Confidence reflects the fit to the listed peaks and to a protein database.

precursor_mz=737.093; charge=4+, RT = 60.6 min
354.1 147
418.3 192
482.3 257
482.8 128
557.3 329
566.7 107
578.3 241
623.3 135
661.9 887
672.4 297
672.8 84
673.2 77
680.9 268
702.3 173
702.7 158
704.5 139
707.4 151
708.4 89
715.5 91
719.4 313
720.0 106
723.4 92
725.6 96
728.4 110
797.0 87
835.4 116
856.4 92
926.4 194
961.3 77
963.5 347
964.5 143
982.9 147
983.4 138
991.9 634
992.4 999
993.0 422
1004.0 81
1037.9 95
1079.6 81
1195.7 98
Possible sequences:
1) (tmtpro)-GSEEQQPGWEYHDPETVDPEVGR (fairly confident, 90%)
Intensity explained: 49%; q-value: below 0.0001; From protein: Putative secreted protein (KY5_2375, A0A291Q7C2); Protein's organism: Streptomyces formicae; Residues whose order the peaks leave open: G1-E3, P7-E15, T16-V17, P19-R23
Assignments:
354.1 147 ?
418.3 192 ?
482.3 257 b6++
482.8 128 ?
557.3 329 y5
566.7 107 ?
578.3 241 b3
623.3 135 ?
661.9 887 y17+++
672.4 297 y6
672.8 84 ?
673.2 77 ?
680.9 268 ?
702.3 173 ?
702.7 158 ?
704.5 139 y18+++
707.4 151 b4
708.4 89 b4 iso1
715.5 91 ?
719.4 313 ?
720.0 106 ?
723.4 92 ?
725.6 96 ?
728.4 110 ?
797.0 87 ?
835.4 116 b5
856.4 92 ?
926.4 194 ?
961.3 77 ?
963.5 347 b6
964.5 143 b6 iso1
982.9 147 ?
983.4 138 ?
991.9 634 ?
992.4 999 y17++
993.0 422 ?
1004.0 81 ?
1037.9 95 b15++
1079.6 81 ?
1195.7 98 ?

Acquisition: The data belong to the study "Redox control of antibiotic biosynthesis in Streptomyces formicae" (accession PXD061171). Organism(s): Streptomyces formicae. Sample conditions: material: whole-cell biomass; medium: SFM agar; time: 5 days growth. The protein sample was treated with trypsin for digestion. Acquisition details: instrument Orbitrap Eclipse, fragmentation CID. Expect fragment mass errors of up to 0.5 m/z.